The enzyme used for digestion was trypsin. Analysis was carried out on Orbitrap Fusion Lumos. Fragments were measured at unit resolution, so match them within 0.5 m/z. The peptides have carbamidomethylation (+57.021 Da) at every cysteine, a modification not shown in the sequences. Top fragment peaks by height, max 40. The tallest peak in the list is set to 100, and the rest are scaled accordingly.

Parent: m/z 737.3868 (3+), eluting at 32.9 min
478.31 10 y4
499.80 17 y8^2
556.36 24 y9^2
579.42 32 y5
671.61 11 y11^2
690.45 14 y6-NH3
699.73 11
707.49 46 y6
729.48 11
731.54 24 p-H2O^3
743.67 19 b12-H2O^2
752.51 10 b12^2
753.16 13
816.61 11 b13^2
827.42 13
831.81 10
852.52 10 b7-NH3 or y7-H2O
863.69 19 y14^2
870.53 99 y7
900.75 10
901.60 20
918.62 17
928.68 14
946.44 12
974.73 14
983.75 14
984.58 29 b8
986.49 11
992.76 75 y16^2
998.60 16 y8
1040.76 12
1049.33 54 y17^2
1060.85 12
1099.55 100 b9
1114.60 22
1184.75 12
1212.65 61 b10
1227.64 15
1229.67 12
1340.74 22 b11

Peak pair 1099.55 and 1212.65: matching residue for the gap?
A gap of 113.10 fits leucine or isoleucine (L/I), residue mass 113.08.

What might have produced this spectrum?
ILEELRDDDLKYQTFVGR - 0.99

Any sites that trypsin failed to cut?
The missed-cleavage count is 2, with no cut after R6 and K11.